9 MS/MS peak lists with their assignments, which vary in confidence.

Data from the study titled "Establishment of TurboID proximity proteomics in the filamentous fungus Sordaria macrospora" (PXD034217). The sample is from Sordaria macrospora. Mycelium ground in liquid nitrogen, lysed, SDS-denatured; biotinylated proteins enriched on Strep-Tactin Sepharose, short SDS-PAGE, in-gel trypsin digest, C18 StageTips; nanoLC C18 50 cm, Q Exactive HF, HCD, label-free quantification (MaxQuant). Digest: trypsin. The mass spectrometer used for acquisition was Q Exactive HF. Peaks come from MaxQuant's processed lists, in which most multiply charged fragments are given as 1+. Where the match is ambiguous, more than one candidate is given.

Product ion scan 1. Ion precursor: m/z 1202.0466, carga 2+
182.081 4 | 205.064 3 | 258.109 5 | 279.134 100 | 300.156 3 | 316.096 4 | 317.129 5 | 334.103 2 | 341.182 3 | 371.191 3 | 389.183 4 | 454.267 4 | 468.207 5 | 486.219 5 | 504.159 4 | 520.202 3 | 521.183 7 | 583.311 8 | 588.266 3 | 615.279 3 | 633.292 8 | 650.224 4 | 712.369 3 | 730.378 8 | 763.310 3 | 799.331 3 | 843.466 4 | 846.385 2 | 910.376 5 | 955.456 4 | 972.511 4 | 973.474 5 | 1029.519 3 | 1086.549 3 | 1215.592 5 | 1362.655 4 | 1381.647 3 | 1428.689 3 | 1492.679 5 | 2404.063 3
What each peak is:
y1+ +Y: 182.081
y2+ +P: 279.134
b3+ +AGE: 258.109
b4+ +L: 371.191
b5+ +D: 486.219
b6+ +F: 633.292
b11+: 1086.549
b12+ +E: 1215.592
b13+ +F: 1362.655
y3-H2O+: 389.183
b5-H2O+: 468.207
b6-H2O+: 615.279
b10-H2O+: 955.456
internal GM(+15.99): 205.064
internal GEL: 300.156
internal MGQ: 317.129
internal PGSV: 341.182
internal PGSVL: 454.267
internal PGSVLE: 583.311
Proposed sequence: AGELDFPGSVLEFLEGM(+15.99)MGQPY
Confidence: uncertain, 50%
Other possibilities: AGELDFPGSVLEFLEGMM(+15.99)GQPY [uncertain, 40%]
Positional isomers that this scan does not fully resolve.

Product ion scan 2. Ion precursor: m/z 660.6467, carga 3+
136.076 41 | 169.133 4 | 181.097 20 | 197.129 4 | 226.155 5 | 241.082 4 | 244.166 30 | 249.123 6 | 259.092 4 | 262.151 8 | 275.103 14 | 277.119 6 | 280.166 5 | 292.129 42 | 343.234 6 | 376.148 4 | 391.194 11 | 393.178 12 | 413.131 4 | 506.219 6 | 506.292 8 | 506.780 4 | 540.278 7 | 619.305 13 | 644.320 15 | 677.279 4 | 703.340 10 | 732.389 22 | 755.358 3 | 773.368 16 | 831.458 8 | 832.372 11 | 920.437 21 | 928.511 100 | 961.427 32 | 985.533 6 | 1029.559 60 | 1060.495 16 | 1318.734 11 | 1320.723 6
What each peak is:
y2+ +PK: 244.166
y3+ +V: 343.234
y6+ +EGD: 644.320
y7+ +E: 773.368
y8+ +F: 920.437
b2+ +KP: 226.155
b5+ +ADQ: 540.278
b6+ +Y: 703.340
b8+ +EE: 961.427
b9+ +V: 1060.495
y7-H2O+: 755.358
b3-NH3+: 280.166
immonium Y: 136.076
Proposed sequence: KPADQYEEVFEEGDVPK
Confidence: secure, 99%

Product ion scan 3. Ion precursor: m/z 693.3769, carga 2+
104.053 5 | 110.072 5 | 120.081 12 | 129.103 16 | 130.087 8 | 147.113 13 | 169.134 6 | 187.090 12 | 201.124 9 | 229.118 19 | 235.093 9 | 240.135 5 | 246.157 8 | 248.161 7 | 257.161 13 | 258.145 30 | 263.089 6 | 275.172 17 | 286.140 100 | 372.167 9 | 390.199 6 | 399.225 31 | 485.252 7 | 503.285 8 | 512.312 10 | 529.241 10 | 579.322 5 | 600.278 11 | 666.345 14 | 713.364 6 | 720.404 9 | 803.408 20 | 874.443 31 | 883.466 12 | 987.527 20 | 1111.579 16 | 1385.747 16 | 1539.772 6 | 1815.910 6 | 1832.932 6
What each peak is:
y1+ +K: 147.113
y2+ +Q: 275.172
y3+ +D: 390.199
y4+ +L: 503.285
y5+ +Y: 666.345
y6+ +H: 803.408
y7+ +A: 874.443
y8+ +I: 987.527
y10++ +GL: 579.322
b2+ +(+27.99)-SI: 229.118
b3+ +G: 286.140
b4+ +L: 399.225
b5+ +I: 512.312
b7+ +AH: 720.404
b8+ +Y: 883.466
b10+ +LD: 1111.579
y1-H2O+: 129.103
y1-NH3+: 130.087
y2-H2O+: 257.161
a2+: 201.124
a3+: 258.145
parent+: 1385.747
internal AHY: 372.167
internal IAHY: 485.252
internal HYLD: 529.241
immonium H: 110.072
Proposed sequence: (+27.99)-SIGLIAHYLDQK
Confidence: favoured, 70%
Other possibilities: S(+27.99)IGLIAHYLDQK [outside chance, 15%]
Positional isomers that this scan does not fully resolve.

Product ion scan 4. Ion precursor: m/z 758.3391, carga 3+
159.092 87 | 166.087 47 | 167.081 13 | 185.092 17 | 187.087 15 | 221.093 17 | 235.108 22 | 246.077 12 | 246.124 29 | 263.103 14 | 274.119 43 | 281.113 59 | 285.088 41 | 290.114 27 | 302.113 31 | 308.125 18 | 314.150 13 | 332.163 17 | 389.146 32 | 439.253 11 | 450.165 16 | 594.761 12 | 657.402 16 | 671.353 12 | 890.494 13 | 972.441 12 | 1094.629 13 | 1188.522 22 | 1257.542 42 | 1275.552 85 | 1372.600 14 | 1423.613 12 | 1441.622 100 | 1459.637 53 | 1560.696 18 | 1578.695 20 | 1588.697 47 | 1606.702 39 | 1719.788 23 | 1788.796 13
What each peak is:
y1+ +F: 166.087
y2+ +D: 281.113
b5+: 671.353
b8+ +ADD: 972.441
b10+ +TD: 1188.522
b10++: 594.761
b11+ +S: 1275.552
b12+ +P: 1372.600
b13+ +S: 1459.637
b14+ +F: 1606.702
b15+ +L: 1719.788
y2-H2O+: 263.103
b11-H2O+: 1257.542
b13-H2O+: 1441.622
b14-H2O+: 1588.697
b16-H2O+: 1788.796
internal SP-H2O: 167.081
internal SP: 185.092
internal SF: 235.108
internal SW-CO: 246.124
internal SW: 274.119
internal WD: 302.113
internal PSF-H2O: 314.150
internal PSF: 332.163
internal SWD: 389.146
immonium W: 159.092
Proposed sequence: KIEYHADDTDSPSFLSWDF
Confidence: secure, 99%

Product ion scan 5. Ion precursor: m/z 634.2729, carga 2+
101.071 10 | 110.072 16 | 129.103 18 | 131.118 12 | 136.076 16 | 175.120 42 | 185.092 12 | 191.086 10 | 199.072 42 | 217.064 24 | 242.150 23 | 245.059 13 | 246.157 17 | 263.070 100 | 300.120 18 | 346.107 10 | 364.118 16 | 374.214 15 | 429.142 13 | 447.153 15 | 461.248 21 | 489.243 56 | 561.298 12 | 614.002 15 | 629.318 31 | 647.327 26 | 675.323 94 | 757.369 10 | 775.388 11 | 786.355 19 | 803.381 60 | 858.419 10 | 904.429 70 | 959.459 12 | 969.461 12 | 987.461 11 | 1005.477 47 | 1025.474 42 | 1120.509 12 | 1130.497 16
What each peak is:
y1+ +R: 175.120
y2+ +A: 246.157
y3+ +Q: 374.214
y4+ +S(+27.99): 489.243
y5+ +W: 675.323
y6+ +Q: 803.381
y7+ +T: 904.429
y8+ +T: 1005.477
y9+ +D: 1120.509
b2+ +M(+15.99)D: 263.070
b3+ +T: 364.118
y6-NH3+: 786.355
y8-H2O+: 987.461
b2-CH4SO+: 199.072
b2-H2O+: 245.059
b3-CH4SO+: 300.120
b3-H2O+: 346.107
b4-H2O+: 447.153
immonium Q: 101.071
Proposed sequence: M(+15.99)DTTQWS(+27.99)QAR
Confidence: probable, 90%

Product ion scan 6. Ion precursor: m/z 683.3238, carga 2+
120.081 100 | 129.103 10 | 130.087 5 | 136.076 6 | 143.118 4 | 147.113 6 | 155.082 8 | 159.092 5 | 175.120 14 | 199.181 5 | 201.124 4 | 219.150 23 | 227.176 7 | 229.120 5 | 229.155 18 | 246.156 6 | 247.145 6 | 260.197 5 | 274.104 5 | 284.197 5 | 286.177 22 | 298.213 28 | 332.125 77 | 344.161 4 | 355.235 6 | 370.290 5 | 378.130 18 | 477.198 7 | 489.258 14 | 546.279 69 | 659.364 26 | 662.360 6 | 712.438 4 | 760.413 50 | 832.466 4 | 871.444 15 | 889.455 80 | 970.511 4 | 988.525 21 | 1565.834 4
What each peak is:
y1+ +R: 175.120
y2+ +A: 246.156
y4+ +GW: 489.258
y5+ +G: 546.279
y6+ +L: 659.364
y7+ +T: 760.413
y8+ +E: 889.455
y9+ +V: 988.525
b3+ +(+27.99)-DSF: 378.130
b4+ +V: 477.198
y8-H2O+: 871.444
y9-H2O+: 970.511
internal VE-CO: 201.124
internal FV-CO: 219.150
internal VE: 229.120
internal FV: 247.145
immonium F: 120.081
immonium W: 159.092
Proposed sequence: (+27.99)-DSFVETLGGWAR
Confidence: uncertain, 60%
Other possibilities: DS(+27.99)FVETLGGWAR [outside chance, 25%]; other [outside chance, 15%]
Positional isomers that this scan does not fully resolve.

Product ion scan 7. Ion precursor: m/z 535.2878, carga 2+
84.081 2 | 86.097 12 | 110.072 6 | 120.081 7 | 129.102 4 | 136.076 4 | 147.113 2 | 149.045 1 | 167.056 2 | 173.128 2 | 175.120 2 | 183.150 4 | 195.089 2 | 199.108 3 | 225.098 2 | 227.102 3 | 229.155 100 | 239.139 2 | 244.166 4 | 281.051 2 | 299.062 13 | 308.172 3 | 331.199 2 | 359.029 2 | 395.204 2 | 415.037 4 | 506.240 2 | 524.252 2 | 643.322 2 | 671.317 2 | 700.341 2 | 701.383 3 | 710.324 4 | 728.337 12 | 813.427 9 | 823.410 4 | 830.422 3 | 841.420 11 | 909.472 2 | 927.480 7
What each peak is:
y2+ +PI: 229.155
b3+ +LGH: 308.172
b4+ +S: 395.204
b5+ +E: 524.252
b6+ +F: 671.317
b7+ +G: 728.337
b8+ +L: 841.420
b5-H2O+: 506.240
b7-H2O+: 710.324
b8-H2O+: 823.410
a6+: 643.322
a7+: 700.341
a8+: 813.427
internal GH: 195.089
internal HS: 225.098
immonium L/I: 86.097
immonium H: 110.072
immonium F: 120.081
Proposed sequence: LGHSEFGLPI
Confidence: secure, 99%

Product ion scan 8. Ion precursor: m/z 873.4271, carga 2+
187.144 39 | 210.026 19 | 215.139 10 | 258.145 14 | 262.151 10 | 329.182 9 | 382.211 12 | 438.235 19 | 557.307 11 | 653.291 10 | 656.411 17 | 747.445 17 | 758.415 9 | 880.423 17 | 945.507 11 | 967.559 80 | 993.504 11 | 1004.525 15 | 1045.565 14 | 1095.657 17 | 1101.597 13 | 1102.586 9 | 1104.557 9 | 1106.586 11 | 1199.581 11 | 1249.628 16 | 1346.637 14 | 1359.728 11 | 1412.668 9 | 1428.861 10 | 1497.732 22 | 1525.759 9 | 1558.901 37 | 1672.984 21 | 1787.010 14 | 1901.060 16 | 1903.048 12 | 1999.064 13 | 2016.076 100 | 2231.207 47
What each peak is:
y4+: 438.235
y7+ +PIV: 747.445
y11+: 1199.581
y12+ +F: 1346.637
b3+ +SVA: 258.145
b4+ +A: 329.182
y9-H3PO4+: 945.507
y11-H3PO4+: 1101.597
b5-H2O+: 382.211
Proposed sequence: SVAAAFGVES(+79.97)PIVSGFK
Confidence: probable, 85%
Other possibilities: other [outside chance, 15%]

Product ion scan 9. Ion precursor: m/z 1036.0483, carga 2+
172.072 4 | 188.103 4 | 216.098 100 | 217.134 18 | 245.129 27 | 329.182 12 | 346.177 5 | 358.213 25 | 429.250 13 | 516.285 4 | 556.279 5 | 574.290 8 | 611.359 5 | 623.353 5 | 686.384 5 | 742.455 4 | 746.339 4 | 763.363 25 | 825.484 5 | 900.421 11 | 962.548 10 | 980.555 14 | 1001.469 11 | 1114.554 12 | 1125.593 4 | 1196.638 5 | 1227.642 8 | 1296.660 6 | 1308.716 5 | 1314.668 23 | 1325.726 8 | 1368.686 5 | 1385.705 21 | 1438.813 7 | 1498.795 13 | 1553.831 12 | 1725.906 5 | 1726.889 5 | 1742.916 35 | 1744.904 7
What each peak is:
y7+: 763.363
y8+ +H: 900.421
y9+ +T: 1001.469
y10+ +L: 1114.554
y11+ +L: 1227.642
y12+ +S: 1314.668
y13+ +A: 1385.705
y14+ +L: 1498.795
y16+ +PF: 1742.916
b2+ +TN: 216.098
b3+ +I: 329.182
b6+ +PFL: 686.384
y2-H2O+: 172.072
y7-NH3+: 746.339
y12-H2O+: 1296.660
y13-NH3+: 1368.686
b5-NH3+: 556.279
a2+: 188.103
internal PF-CO: 217.134
internal PF: 245.129
internal PTF: 346.177
internal IPF: 358.213
internal PFLA: 429.250
internal PFLAS: 516.285
internal PTFID: 574.290
Proposed sequence: TNIPFLASLLTHPTFIDGN
Confidence: secure, 99%